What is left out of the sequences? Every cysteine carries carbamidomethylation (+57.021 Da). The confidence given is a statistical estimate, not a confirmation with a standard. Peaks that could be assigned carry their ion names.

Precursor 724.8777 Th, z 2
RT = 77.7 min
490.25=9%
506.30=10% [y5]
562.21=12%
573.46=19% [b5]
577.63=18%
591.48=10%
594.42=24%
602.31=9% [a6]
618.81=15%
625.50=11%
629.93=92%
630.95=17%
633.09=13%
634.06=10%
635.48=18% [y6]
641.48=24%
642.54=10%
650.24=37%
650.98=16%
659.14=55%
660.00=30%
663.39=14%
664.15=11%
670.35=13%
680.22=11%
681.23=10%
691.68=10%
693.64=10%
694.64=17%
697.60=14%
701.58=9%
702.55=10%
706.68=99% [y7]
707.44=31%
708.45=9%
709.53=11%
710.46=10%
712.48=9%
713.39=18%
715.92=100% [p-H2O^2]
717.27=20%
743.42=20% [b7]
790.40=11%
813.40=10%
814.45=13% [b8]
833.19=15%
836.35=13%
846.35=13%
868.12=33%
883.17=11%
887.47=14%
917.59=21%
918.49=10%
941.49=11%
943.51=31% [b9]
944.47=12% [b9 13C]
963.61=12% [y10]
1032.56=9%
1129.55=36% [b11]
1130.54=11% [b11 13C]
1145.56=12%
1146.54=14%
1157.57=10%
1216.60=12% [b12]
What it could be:
1) KELDSGLAESVSTL [high, 99%]
Mass error: +0.2 ppm
Share of listed intensity explained: 32%
Bonds covered: 7 of 13
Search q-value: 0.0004
Source protein: IST1 homolog (IST1, P53990)
Residues: 90-103
Species: Homo sapiens
Termini: one end was not made by the enzyme

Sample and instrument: Organism of origin: Homo sapiens. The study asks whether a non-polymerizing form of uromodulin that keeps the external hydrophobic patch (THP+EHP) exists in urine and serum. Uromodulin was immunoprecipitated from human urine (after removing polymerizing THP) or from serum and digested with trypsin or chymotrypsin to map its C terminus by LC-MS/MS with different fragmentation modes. Sample conditions: method: Orbitrap Fusion Lumos, chymotrypsin digest, CID. The digest was prepared with chymotrypsin. Fragmentation by CID. Low-resolution MS/MS; allow 0.5 m/z on fragment masses.